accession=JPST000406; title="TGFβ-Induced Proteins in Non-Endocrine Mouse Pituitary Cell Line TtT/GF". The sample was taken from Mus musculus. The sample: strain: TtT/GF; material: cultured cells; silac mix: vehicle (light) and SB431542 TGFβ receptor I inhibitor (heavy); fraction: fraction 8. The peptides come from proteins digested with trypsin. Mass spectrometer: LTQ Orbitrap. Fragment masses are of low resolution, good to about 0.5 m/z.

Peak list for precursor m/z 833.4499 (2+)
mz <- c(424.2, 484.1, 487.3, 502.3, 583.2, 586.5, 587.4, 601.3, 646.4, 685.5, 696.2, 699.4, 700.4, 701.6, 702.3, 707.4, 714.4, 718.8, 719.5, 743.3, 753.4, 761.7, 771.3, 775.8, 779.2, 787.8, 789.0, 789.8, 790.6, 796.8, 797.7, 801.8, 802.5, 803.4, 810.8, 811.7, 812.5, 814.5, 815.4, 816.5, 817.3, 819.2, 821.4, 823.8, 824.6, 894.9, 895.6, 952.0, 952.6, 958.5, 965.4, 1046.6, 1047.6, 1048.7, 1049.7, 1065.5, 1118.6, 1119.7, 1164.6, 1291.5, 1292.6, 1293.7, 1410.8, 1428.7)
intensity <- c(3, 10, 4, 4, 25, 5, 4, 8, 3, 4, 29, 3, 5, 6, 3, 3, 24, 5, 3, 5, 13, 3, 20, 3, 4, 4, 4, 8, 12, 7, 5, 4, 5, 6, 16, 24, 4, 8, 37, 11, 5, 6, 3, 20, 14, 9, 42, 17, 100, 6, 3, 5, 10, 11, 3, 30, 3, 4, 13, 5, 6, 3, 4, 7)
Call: SVTDVVIGPLC[Carbamidomethyl]TSVGR[Label:13C(6)] [0.99]
Molecular formula: C64[13C]6H122N20O24S | Theoretical neutral mass: 1664.8863 Da | Mass error: -0.6 ppm | Intensity explained: 51% | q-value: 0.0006 | Protein's organism: Mus musculus | Precursor neutral mass: 1664.885 Da | Stretches of unproven order: S1-V5, P9-L10, C11-T12, S13-V14, G15-R16
Labelled peaks: 424.2 -> y4 | 484.1 -> b5-H2O | 502.3 -> b5 | 583.2 -> b6-H2O | 601.3 -> b6 | 685.5 -> y6 | 696.2 -> b7-H2O | 714.4 -> b7 | 753.4 -> b8-H2O | 771.3 -> b8 | 895.6 -> y8 | 952.6 -> y9 | 1047.6 -> y10-H2O | 1065.5 -> y10 | 1164.6 -> y11 | 1410.8 -> b14-H2O | 1428.7 -> b14